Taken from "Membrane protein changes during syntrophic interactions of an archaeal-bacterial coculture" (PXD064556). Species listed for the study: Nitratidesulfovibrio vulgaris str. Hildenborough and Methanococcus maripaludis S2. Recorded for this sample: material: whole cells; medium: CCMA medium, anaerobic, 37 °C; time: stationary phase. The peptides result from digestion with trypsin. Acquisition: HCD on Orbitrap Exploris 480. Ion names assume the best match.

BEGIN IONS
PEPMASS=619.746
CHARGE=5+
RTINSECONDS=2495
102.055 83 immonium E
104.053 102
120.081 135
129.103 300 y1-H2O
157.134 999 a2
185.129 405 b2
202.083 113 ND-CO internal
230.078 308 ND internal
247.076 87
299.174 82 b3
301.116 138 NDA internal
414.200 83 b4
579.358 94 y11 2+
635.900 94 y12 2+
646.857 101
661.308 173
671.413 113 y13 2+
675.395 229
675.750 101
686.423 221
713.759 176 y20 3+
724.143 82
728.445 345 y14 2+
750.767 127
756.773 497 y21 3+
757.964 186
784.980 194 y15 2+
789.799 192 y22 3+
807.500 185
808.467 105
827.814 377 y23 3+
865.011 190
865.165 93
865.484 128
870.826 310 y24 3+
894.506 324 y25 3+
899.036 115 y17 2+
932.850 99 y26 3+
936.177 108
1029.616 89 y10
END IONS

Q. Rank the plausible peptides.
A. ALNDAENVEDVKEVLNAIKLQIGSQGAKK
P(correct): 99%
Next best: none in contention

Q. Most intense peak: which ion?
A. For m/z 157.134, the assignment is a2: the first 2 residues (AL), charge 1+, minus CO.

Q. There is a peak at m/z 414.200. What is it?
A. m/z 414.200 is identified as b4, representing the first 4 residues (ALND), charge 1+.

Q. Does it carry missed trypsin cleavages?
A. Yes, 3: after K12, K19 and K28.